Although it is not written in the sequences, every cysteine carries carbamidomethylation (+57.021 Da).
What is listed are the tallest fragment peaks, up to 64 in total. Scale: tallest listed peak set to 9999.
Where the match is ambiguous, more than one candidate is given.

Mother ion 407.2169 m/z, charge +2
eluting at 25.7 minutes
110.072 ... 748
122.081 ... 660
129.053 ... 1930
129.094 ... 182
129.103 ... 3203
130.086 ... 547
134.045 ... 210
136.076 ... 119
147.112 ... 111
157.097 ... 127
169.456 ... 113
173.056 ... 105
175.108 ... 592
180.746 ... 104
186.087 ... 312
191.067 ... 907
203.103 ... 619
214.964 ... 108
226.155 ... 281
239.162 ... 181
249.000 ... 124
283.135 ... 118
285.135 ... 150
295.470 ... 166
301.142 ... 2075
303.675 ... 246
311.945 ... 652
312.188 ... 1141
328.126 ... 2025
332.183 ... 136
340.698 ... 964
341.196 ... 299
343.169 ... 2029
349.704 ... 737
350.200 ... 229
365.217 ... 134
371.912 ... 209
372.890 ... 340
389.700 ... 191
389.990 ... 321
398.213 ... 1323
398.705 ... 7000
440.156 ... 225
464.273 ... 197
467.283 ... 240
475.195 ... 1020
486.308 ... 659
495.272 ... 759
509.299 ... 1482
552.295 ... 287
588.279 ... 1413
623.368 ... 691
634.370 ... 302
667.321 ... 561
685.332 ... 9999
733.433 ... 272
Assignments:
y1	134.045
y2	191.067
y3	328.126
y4	475.195
y5	588.279
y6	685.332
y6^2	343.169
b2	226.155
b4	486.308
b5	623.368
b5^2	312.188
b6^2	340.698
y2-18	173.056
y6-18	667.321
b5-17^2	303.675
b6-17^2	332.183
prec-18^2	398.213
prec-17^2	398.705
int. FH	285.135
int. PLFH	495.272
int. PLFHG	552.295
imm H	110.072
Suggested sequence: KPLFHGD
Est. probability: 0.99
Not ruled out: -
Elemental formula: C38H56N10O10
Error: +1.4 ppm
Bond coverage: 6 of 6
From protein: Cyclin-dependent kinase 1 (CDK1, P06493)
Protein positions: 201-207

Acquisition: The specimen is from Homo sapiens. Fragmentation was carried out by HCD.